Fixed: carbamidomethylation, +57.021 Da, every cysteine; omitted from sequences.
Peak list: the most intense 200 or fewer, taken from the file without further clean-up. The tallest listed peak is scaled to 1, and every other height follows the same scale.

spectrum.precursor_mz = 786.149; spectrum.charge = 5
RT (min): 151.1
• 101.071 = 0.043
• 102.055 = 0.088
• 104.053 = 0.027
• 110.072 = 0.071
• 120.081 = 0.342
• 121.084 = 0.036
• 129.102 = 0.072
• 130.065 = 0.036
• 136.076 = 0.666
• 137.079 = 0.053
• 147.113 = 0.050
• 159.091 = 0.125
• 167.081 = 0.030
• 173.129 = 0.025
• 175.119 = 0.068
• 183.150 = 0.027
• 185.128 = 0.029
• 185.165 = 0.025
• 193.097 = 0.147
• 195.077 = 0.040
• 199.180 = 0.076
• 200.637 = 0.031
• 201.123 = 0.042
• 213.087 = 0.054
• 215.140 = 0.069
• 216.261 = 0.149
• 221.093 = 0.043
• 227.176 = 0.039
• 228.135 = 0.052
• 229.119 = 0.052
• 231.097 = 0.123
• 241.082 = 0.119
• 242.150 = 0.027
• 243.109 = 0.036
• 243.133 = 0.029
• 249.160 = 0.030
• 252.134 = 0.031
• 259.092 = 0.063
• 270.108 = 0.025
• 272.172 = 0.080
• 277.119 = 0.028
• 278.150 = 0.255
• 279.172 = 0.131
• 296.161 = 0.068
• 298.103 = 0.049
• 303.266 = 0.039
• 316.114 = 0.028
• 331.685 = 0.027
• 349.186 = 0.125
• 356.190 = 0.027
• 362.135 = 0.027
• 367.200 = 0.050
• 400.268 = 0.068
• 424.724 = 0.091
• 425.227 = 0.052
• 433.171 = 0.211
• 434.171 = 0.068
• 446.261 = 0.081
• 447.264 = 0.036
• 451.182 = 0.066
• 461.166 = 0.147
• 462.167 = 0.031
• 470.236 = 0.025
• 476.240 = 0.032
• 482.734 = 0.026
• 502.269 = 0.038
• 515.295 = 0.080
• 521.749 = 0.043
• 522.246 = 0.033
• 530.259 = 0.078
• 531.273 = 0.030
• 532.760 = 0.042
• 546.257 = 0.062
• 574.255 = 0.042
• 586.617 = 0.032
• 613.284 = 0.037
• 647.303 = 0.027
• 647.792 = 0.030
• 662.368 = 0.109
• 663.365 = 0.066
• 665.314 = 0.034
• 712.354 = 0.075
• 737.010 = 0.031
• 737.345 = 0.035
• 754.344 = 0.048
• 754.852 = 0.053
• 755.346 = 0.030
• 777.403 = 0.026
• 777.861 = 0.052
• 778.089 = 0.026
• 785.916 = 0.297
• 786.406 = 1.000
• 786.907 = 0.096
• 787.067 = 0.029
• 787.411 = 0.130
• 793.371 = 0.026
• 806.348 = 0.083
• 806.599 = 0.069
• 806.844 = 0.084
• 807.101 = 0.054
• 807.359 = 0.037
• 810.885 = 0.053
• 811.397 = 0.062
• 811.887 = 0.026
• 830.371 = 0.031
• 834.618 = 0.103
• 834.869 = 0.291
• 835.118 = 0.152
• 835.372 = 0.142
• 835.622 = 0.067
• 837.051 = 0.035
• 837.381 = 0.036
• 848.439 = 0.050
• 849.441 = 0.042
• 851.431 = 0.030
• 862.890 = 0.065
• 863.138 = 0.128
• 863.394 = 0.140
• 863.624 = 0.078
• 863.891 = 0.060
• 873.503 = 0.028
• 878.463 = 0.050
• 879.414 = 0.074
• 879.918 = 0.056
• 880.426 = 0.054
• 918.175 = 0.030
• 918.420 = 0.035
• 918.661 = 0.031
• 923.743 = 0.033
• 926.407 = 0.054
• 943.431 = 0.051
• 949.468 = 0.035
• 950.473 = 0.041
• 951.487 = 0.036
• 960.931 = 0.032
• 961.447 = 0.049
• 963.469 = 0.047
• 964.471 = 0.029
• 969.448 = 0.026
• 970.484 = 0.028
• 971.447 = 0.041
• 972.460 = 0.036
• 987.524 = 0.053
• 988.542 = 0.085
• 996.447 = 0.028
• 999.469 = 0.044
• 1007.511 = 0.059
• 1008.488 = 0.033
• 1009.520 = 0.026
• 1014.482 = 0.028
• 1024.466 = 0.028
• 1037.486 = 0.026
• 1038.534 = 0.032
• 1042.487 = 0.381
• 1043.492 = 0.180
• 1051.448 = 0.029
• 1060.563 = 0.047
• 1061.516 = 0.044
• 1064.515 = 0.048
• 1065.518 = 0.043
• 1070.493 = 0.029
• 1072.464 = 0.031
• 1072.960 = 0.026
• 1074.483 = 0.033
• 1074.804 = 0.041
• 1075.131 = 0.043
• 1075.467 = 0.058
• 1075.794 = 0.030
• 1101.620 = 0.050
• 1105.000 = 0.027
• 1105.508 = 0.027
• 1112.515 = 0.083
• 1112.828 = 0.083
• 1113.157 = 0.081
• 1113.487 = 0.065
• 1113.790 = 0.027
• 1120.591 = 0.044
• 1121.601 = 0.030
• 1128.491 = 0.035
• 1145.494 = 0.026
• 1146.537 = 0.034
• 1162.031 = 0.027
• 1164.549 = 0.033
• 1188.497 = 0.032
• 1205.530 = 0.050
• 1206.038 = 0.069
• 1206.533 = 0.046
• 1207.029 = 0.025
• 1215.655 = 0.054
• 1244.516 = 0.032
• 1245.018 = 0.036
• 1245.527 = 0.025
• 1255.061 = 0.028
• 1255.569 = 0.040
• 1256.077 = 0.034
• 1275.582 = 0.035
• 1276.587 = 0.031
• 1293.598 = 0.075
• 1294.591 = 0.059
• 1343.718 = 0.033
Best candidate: EEGYILDDSHCVVSDSEAYHLGQEETDWFDKPR
Estimated confidence: good
Modifications: only the fixed ones | Intensity explained: 29% | Bond coverage: 16 of 32 | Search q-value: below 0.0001 | Species: Homo sapiens | Measured neutral mass: 3925.709 Da | Stretches of unproven order: Y4-L6, D7-V12, S14-Y19, G22-E25
Marked peaks: 136.076 -> immonium Y, 120.081 -> immonium F, 461.166 -> b4-H2O+, 159.091 -> immonium W, 231.097 -> a2+, 241.082 -> b2-H2O+, 662.368 -> y5+, 424.724 -> y6++, 102.055 -> a1+, 515.295 -> y4+, 272.172 -> y2+, 879.414 -> y14++, 110.072 -> immonium H, 1206.038 -> y20++ isotope, 400.268 -> y3+, 175.119 -> y1+, 663.365 -> y5+ isotope, 451.182 -> internal SEAY, 259.092 -> b2+, 1075.467 -> y27+++ 2nd isotope, 879.918 -> y14++ isotope, 880.426 -> y14++ 2nd isotope, 810.885 -> y13++, 137.079 -> immonium Y isotope, 425.227 -> y6++ isotope, 1205.530 -> y20++, 848.439 -> y6+, 298.103 -> b3-H2O+, 754.344 -> y12++, 1064.515 -> y8+, 963.469 -> y7+, 1206.533 -> y20++ 2nd isotope, 101.071 -> immonium Q, 1065.518 -> y8+ isotope, 1075.131 -> y27+++ isotope, 532.760 -> y8++, 574.255 -> b5-H2O+, 849.441 -> y6+ isotope, 1074.804 -> y27+++, 1255.569 -> y21++ isotope, 837.381 -> y21+++ isotope, 121.084 -> immonium F isotope, 837.051 -> y21+++, 1256.077 -> y21++ 2nd isotope, 586.617 -> y14+++, 200.637 -> y3++, 462.167 -> b4-H2O+ isotope, 1075.794 -> y27+++ 3rd isotope, 964.471 -> y7+ isotope, 316.114 -> b3+, 1255.061 -> y21++, 331.685 -> y5++, 1207.029 -> y20++ 3rd isotope

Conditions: Sampled organism(s): Homo sapiens. Conditions of this sample: material: brain tissue; clinical group: idiopathic Parkinson's disease. Digestion was done with trypsin. Spectra were acquired by HCD fragmentation; the instrument was Q Exactive HF.